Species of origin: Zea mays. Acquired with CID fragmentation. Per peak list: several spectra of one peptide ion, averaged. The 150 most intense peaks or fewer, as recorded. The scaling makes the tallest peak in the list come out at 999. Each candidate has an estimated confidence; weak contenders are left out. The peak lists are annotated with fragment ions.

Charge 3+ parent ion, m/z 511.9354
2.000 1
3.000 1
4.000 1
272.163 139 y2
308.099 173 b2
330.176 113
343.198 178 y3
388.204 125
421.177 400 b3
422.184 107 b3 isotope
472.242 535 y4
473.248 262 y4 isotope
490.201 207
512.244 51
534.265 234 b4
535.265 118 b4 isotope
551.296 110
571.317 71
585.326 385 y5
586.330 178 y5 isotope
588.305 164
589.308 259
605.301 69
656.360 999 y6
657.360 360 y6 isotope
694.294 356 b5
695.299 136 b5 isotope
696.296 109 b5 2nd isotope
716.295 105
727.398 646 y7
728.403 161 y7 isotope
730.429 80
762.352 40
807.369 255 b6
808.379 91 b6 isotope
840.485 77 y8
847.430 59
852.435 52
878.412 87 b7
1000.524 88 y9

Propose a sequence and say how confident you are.
1. FC[+57.0215]LLC[+57.0215]LAALEAPR [0.99]